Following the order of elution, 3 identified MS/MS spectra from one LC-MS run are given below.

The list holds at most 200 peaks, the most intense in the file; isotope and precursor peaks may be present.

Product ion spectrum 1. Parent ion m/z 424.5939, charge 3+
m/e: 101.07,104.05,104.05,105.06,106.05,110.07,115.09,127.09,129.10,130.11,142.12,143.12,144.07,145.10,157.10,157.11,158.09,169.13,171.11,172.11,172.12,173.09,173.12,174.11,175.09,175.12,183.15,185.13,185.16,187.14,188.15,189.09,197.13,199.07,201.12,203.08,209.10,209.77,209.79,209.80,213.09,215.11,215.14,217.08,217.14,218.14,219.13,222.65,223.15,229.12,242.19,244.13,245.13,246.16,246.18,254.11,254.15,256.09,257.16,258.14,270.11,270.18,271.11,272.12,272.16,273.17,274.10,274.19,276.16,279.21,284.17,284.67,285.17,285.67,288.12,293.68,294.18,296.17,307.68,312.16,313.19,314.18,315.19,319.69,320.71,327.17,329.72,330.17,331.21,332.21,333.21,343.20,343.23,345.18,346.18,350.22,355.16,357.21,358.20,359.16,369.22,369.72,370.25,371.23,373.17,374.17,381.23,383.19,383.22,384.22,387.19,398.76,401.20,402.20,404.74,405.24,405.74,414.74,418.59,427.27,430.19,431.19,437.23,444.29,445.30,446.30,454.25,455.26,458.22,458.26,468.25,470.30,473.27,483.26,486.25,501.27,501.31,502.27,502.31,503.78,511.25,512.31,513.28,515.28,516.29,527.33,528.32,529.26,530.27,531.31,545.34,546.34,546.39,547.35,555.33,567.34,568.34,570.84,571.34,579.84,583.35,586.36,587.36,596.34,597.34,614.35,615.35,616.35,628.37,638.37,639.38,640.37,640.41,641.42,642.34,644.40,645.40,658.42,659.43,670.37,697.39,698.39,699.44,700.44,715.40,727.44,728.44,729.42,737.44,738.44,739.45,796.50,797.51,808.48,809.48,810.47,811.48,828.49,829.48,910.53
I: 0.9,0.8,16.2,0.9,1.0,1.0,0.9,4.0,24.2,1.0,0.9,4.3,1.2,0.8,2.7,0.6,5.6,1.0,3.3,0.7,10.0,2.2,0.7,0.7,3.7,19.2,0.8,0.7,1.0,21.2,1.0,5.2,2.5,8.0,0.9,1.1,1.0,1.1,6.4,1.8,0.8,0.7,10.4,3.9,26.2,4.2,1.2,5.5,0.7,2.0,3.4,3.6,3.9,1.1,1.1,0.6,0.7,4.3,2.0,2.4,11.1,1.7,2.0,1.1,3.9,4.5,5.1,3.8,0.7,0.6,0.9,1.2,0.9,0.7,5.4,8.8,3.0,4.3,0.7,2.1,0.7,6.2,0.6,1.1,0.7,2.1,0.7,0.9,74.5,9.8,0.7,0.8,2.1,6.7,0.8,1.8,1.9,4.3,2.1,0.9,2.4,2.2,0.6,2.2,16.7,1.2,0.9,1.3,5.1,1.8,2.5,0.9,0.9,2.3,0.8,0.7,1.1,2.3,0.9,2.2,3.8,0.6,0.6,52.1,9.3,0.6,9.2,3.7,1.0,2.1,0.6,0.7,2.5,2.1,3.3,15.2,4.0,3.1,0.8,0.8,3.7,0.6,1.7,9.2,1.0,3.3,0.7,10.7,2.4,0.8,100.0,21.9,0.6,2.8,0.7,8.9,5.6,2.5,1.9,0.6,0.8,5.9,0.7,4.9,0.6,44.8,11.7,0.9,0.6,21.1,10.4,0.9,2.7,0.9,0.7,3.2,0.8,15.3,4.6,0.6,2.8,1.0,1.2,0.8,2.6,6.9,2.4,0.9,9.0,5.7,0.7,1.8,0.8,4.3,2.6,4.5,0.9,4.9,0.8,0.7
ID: IKDTGVITLGVR
Match probability: 98%
Fragment matches: 129.10 internal-GV-CO; 130.11 internal-GV-CO 13C; 143.12 internal-LG-CO; 157.10 internal-GV; 157.11 y1-H2O; 158.09 y1-NH3; 171.11 internal-LG; 175.12 y1; 187.14 internal-IT-CO; 188.15 internal-IT-CO 13C; 189.09 internal-DT-CO; 197.13 internal-IT-H2O; 199.07 internal-DT-H2O; 215.14 internal-IT; 217.08 internal-DT; 222.65 y4++; 223.15 y4++ 13C; 242.19 b2; 244.13 internal-KD; 254.15 internal-TLG-H2O; 256.09 internal-DTG-H2O; 257.16 y2-NH3; 258.14 b5++; 270.18 internal-GVI; 272.16 internal-TLG; 273.17 y5++; 274.10 internal-DTG; 274.19 y2; 307.68 b6++; 314.18 y3-NH3; 315.19 y3-NH3 13C; 320.71 y6-H2O++; 327.17 internal-KDT-H2O; 329.72 y6++; 331.21 y3; 332.21 y3 13C; 333.21 y3 13C2; 345.18 internal-KDT; 346.18 internal-KDT 13C; 357.21 b3; 370.25 y7-H2O++; 371.23 internal-TGVI; 373.17 internal-DTGV; 374.17 internal-DTGV 13C; 398.76 y8-H2O++; 402.20 internal-KDTG; 405.74 b8-H2O++; 414.74 b8++; 418.59 precursor-H2O+++; 427.27 y4-NH3; 444.29 y4; 445.30 y4 13C; 446.30 y4 13C2; 458.26 b4; 515.28 b5; 516.29 b5 13C; 527.33 y5-H2O; 528.32 y5-NH3; 545.34 y5; 546.34 y5 13C; 547.35 y5 13C2; 570.84 y11-H2O++; 571.34 y11-H2O++ 13C; 579.84 y11++; 586.36 a6; 587.36 a6 13C; 596.34 b6-H2O; 597.34 b6-H2O 13C; 614.35 b6; 615.35 b6 13C; 616.35 b6 13C2; 640.41 y6-H2O; 641.42 y6-H2O 13C; 658.42 y6; 659.43 y6 13C; 699.44 a7; 700.44 a7 13C; 727.44 b7; 728.44 b7 13C; 796.50 y8-H2O; 797.51 y8-H2O 13C; 810.47 b8-H2O; 811.48 b8-H2O 13C; 828.49 b8; 829.48 b8 13C
Further peaks fit a co-eluting peptide: MLDTAVALAHAR (3+), giving 245.13 b2; 246.16 y2; 383.22 y3; 454.25 y4; 567.34 y5; 638.37 y6; 737.44 y7; 808.48 y8

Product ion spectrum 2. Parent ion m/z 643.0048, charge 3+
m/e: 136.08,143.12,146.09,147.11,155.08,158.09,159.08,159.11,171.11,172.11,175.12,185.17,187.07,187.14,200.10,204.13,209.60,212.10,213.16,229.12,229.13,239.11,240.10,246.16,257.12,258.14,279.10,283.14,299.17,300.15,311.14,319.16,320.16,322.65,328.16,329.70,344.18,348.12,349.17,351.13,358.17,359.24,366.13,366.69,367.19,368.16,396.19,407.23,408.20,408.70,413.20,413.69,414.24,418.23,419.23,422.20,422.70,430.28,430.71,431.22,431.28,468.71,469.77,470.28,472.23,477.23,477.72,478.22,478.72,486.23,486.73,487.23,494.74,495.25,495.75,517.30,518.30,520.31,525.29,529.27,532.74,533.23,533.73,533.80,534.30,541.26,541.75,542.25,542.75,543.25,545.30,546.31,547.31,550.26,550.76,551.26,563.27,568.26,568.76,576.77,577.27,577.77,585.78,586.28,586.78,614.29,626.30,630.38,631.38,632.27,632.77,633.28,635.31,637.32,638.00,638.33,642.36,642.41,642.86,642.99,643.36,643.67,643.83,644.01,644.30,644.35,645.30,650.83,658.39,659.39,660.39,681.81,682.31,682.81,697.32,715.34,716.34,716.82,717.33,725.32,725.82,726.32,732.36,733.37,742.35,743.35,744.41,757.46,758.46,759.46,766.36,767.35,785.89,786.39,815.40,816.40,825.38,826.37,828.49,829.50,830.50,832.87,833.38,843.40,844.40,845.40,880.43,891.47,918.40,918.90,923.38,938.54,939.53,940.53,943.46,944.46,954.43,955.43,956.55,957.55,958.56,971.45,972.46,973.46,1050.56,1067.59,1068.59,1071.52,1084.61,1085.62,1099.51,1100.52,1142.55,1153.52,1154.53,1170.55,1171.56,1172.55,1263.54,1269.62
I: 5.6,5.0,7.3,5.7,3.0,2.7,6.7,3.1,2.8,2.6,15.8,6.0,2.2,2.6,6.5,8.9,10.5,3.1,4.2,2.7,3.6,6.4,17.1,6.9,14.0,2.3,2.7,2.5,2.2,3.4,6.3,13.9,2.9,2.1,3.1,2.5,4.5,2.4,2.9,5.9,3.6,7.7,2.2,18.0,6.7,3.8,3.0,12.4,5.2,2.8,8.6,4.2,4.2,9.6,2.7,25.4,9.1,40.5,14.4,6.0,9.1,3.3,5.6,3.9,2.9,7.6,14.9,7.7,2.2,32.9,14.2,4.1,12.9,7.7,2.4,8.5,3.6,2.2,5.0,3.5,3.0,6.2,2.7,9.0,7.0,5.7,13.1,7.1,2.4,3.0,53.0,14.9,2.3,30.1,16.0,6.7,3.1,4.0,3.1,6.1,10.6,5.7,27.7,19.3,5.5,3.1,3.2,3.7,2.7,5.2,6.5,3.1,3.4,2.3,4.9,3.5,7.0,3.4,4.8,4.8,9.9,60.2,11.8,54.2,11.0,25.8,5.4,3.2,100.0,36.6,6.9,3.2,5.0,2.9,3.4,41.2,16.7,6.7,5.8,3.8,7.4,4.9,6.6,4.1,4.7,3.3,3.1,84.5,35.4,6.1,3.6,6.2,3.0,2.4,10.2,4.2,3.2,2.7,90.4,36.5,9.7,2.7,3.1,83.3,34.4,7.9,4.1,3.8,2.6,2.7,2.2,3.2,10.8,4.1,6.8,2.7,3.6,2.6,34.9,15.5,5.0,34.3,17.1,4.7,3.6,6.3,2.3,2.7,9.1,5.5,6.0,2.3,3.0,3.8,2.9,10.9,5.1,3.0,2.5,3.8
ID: TGVRDDAQQQAVLDALAR
Match probability: 99%
Fragment matches: 143.12 internal-AV-CO; 158.09 y1-NH3; 159.08 b2; 171.11 internal-AV; 172.11 internal-AQ-CO; 175.12 y1; 185.17 internal-VL-CO; 187.07 internal-DA; 200.10 internal-AQ; 213.16 internal-VL; 229.12 internal-LD; 229.13 y2-NH3; 246.16 y2; 257.12 internal-QQ; 258.14 b3; 299.17 internal-QAV; 300.15 internal-LDA; 322.65 b6++; 328.16 internal-AQQ; 329.70 y6++; 349.17 b7-H2O++; 358.17 b7++; 359.24 y3; 413.20 b8-H2O++; 413.69 b8-H2O++ 13C; 414.24 b4; 422.20 b8++; 422.70 b8++ 13C; 430.28 y4; 431.28 y4 13C; 469.77 y9-H2O++; 470.28 y9-H2O++ 13C; 477.23 b9-H2O++; 477.72 b9-NH3++; 478.22 b9-NH3++ 13C; 478.72 b9-NH3++ 13C2; 486.23 b9++; 486.73 b9++ 13C; 487.23 b9++ 13C2; 529.27 b5; 533.80 y10-H2O++; 534.30 y10-H2O++ 13C; 541.26 b10-H2O++; 541.75 b10-NH3++; 542.25 b10-NH3++ 13C; 542.75 b10-NH3++ 13C2; 543.25 b10-NH3++ 13C3; 545.30 y5; 546.31 y5 13C; 547.31 y5 13C2; 550.26 b10++; 550.76 b10++ 13C; 551.26 b10++ 13C2; 576.77 b11-H2O++; 577.27 b11-NH3++; 577.77 b11-NH3++ 13C; 585.78 b11++; 586.28 b11++ 13C; 586.78 b11++ 13C2; 626.30 b6-H2O; 635.31 b12++; 658.39 y6; 659.39 y6 13C; 660.39 y6 13C2; 697.32 b7-H2O; 715.34 b7; 716.34 b7 13C; 757.46 y7; 758.46 y7 13C; 759.46 y7 13C2; 815.40 a8; 816.40 a8 13C; 825.38 b8-H2O; 826.37 b8-NH3; 828.49 y8; 829.50 y8 13C; 830.50 y8 13C2; 843.40 b8; 844.40 b8 13C; 845.40 b8 13C2; 938.54 y9-H2O; 939.53 y9-NH3; 940.53 y9-NH3 13C; 943.46 a9; 944.46 a9 13C; 954.43 b9-NH3; 955.43 b9-NH3 13C; 956.55 y9; 957.55 y9 13C; 958.56 y9 13C2; 971.45 b9; 972.46 b9 13C; 973.46 b9 13C2; 1067.59 y10-NH3; 1068.59 y10-NH3 13C; 1071.52 a10; 1084.61 y10; 1085.62 y10 13C; 1099.51 b10; 1100.52 b10 13C; 1142.55 a11; 1153.52 b11-NH3; 1154.53 b11-NH3 13C; 1170.55 b11; 1171.56 b11 13C; 1172.55 b11 13C2; 1269.62 b12

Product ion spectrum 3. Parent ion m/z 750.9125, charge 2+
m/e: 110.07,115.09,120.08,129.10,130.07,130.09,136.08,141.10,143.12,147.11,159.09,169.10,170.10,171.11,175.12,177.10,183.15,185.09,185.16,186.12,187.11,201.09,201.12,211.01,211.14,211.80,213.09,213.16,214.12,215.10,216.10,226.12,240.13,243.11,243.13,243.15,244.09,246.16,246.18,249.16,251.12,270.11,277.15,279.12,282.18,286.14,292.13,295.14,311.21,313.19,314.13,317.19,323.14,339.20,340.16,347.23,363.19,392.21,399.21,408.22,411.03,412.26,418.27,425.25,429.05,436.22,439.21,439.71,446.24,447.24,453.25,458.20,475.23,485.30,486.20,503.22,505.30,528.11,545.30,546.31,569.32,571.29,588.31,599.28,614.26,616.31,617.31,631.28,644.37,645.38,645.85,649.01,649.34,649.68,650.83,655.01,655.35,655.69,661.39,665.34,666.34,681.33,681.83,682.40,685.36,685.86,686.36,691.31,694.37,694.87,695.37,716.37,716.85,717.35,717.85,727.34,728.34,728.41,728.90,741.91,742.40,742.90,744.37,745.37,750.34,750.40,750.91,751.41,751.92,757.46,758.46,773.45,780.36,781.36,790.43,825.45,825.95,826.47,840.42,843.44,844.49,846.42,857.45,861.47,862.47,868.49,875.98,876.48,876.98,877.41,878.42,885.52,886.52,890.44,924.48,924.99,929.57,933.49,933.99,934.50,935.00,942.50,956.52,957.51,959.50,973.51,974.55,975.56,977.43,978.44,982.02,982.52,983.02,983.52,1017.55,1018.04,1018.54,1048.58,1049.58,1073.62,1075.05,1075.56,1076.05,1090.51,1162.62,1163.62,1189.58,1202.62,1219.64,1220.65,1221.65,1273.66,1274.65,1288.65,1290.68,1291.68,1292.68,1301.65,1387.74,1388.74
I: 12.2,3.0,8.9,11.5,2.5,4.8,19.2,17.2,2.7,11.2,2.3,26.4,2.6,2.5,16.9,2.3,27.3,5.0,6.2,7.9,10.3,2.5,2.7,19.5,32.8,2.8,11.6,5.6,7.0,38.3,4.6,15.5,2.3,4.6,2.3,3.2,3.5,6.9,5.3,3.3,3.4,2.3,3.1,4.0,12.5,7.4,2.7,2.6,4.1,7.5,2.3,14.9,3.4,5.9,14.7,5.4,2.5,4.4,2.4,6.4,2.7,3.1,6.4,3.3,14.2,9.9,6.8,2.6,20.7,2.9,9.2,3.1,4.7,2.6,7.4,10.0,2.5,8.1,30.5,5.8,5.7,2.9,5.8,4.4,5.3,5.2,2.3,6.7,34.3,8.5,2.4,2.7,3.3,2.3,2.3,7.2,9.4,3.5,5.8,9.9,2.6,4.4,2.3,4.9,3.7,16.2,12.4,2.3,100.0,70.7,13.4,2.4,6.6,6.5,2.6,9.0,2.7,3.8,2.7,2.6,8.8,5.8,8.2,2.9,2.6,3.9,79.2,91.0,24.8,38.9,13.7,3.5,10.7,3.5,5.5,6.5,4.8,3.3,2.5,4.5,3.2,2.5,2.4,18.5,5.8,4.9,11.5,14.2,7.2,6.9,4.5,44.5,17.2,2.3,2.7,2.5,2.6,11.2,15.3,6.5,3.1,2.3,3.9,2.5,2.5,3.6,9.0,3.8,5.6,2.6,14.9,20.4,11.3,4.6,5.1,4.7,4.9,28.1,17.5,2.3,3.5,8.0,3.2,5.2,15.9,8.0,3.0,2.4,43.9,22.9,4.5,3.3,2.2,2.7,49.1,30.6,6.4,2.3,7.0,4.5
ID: LPAGNYQLVVEAAR
Match probability: 99%
Fragment matches: 136.08 Y immonium; 141.10 internal-PA-CO; 169.10 internal-PA; 170.10 internal-PA 13C; 175.12 y1; 183.15 a2; 185.16 internal-LV-CO; 201.09 internal-EA; 211.14 b2; 213.16 internal-LV; 226.12 internal-PAG; 243.11 internal-AGN; 246.16 y2; 282.18 b3; 292.13 internal-YQ; 311.21 a4; 317.19 y3; 339.20 b4; 340.16 internal-PAGN; 425.25 a5; 436.22 b5-NH3; 446.24 y4; 447.24 y4 13C; 453.25 b5; 503.22 internal-PAGNY; 545.30 y5; 546.31 y5 13C; 588.31 a6; 599.28 b6-NH3; 616.31 b6; 617.31 b6 13C; 631.28 internal-PAGNYQ; 644.37 y6; 645.38 y6 13C; 645.85 y12++; 685.36 y13-H2O++; 685.86 y13-NH3++; 686.36 y13-NH3++ 13C; 694.37 y13++; 694.87 y13++ 13C; 695.37 y13++ 13C2; 716.37 a7; 727.34 b7-NH3; 728.34 b7-NH3 13C; 741.91 precursor-H2O++; 742.40 precursor-NH3++; 742.90 precursor-NH3++ 13C; 744.37 b7; 745.37 b7 13C; 750.91 precursor++; 751.41 precursor++ 13C; 751.92 precursor++ 13C2; 757.46 y7; 758.46 y7 13C; 840.42 b8-NH3; 857.45 b8; 868.49 y8-NH3; 885.52 y8; 886.52 y8 13C; 956.52 b9; 1048.58 y9; 1049.58 y9 13C; 1162.62 y10; 1163.62 y10 13C; 1202.62 y11-NH3; 1219.64 y11; 1220.65 y11 13C; 1221.65 y11 13C2; 1273.66 y12-NH3; 1290.68 y12; 1291.68 y12 13C; 1292.68 y12 13C2; 1387.74 y13; 1388.74 y13 13C
Further peaks fit a co-eluting peptide: VDAPDTFERPIYAGNAIATVK (3+), giving 147.11 y1; 215.10 b2; 246.18 y2; 286.14 b3; 347.23 y3; 418.27 y4; 773.45 y8; 844.49 y9

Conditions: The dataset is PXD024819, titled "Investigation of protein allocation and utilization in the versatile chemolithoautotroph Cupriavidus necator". The sample under study is from Cupriavidus necator H16. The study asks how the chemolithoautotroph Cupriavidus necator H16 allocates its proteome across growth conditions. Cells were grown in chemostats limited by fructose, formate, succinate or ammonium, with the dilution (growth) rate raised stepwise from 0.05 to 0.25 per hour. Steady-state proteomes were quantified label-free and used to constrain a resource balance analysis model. The sample: strain: H16 (DSM 428); genome: GCA_000009285.2; material: whole cells; setting: chemostat steady state; medium: minimal medium, ammonium limitation (fructose carbon source); dilution rate: 0.20 per hour. Proteolysis: trypsin. Acquisition: HCD on Q Exactive HF.